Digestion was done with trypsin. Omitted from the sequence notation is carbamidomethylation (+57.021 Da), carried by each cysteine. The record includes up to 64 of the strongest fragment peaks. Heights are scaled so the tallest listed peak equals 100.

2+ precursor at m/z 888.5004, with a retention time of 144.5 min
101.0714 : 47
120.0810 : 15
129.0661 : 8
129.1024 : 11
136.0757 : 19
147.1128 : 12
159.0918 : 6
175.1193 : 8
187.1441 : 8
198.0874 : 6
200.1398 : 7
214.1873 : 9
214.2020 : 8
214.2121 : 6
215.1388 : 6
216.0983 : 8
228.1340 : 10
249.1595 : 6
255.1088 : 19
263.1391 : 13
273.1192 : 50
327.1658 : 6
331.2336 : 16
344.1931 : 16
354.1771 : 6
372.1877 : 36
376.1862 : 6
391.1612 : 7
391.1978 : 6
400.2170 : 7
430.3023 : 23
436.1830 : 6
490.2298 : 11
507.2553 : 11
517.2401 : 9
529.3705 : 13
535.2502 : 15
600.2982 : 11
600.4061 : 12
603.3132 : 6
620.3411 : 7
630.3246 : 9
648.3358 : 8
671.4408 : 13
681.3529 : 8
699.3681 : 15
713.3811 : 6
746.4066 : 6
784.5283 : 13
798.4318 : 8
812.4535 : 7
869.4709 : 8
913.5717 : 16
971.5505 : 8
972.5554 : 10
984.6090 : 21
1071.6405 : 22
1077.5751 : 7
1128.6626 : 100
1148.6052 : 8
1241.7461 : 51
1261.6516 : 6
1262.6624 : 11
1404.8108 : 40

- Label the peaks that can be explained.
  y(1) +K = 147.1128 | y(3) +AL = 331.2336 | y(4) +V = 430.3023 | y(5) +V = 529.3705 | y(6) +A = 600.4061 | y(7) +A = 671.4408 | y(8) +L = 784.5283 | y(9) +E = 913.5717 | y(10) +A = 984.6090 | y(11) +S = 1071.6405 | y(12) +G = 1128.6626 | y(13) +L = 1241.7461 | y(14) +Y = 1404.8108 | b(3) +GSQ = 273.1192 | b(4) +V = 372.1877 | b(5) +Y = 535.2502 | b(6) +L = 648.3358 | y(1)-H2O = 129.1024 | b(3)-H2O = 255.1088 | b(4)-H2O = 354.1771 | b(5)-H2O = 517.2401 | b(6)-H2O = 630.3246 | a(4) = 344.1931 | a(5) = 507.2553 | a(6) = 620.3411 | int SQ-H2O = 198.0874 | int QV-CO = 200.1398 | int SQ = 216.0983 | int QV = 228.1340 | int VY = 263.1391 | int QVY = 391.1978 | imm Q = 101.0714 | imm Y = 136.0757

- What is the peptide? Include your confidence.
  GSQVYLGSAELAAVVALK
Probability correct: 99%
Alternatives: none in contention

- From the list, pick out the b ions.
  b3, b4, b5 and b6.

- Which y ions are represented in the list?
  y1, y3, y4, y5, y6, y7, y8, y9, y10, y11, y12, y13 and y14.

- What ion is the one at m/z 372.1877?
  m/z 372.1877 = b(4); the first 4 residues (GSQV), charge 1+.

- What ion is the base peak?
  The ion observed at m/z 1128.6626 is y(12). It represents the last 12 residues (GSAELAAVVALK), charge 1+.